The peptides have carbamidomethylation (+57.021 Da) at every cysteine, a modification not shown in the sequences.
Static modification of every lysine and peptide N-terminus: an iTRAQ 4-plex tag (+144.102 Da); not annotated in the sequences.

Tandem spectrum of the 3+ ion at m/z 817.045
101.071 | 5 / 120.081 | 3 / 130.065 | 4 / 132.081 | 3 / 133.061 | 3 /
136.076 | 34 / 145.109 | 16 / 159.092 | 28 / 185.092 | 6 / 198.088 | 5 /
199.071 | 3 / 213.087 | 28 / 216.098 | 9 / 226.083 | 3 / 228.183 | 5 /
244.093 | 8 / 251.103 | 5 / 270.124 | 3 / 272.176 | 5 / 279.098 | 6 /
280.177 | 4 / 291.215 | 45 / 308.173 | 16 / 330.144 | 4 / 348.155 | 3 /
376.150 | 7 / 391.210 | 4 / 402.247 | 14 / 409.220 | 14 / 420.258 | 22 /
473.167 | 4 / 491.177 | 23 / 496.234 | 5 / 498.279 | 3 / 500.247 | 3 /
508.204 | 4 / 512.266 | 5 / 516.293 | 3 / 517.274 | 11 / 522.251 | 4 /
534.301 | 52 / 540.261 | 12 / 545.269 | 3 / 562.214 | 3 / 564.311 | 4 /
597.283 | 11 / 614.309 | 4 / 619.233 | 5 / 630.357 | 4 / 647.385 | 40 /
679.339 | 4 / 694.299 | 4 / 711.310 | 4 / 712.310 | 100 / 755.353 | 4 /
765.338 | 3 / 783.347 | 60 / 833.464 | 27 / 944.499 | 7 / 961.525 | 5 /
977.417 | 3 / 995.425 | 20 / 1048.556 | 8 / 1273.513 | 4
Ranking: {"YTMGDAPDYDQSQWLNEK": "99%"}
Formula: C102[13C]6H157N25[15N]2O36S; Theoretical neutral mass: 2448.1147 Da; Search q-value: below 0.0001; Residues whose order the peaks leave open: P7-D8, Y9-D10
Peaks accounted for:
101.071  Q immonium
136.076  Y immonium
145.109  tag ion
159.092  W immonium
185.092  internal-PD-CO
198.088  internal-QS-H2O
213.087  internal-PD
216.098  internal-QS
244.093  internal-DQ
251.103  internal-DY-CO
279.098  internal-DY
280.177  a1
291.215  y1
308.173  b1
376.150  internal-PDY
391.210  b2-H2O
402.247  y2-H2O
409.220  b2
420.258  y2
491.177  internal-PDYD
512.266  a3
516.293  y3-H2O
517.274  y3-NH3
522.251  b3-H2O
534.301  y3
540.261  b3
597.283  b4
619.233  internal-PDYDQ
630.357  y4-NH3
647.385  y4
694.299  b5-H2O
712.310  b5
755.353  a6
765.338  b6-H2O
783.347  b6
833.464  y5
944.499  y6-NH3
961.525  y6
977.417  b8-H2O
995.425  b8
1048.556  y7
1273.513  b10

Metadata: The origin of the sample is Mus musculus. Conditions of this sample: material: sperm; itraq mix: Cmtm4 knockout and wild type. Protease for the digest: trypsin. Spectrometer: Q Exactive.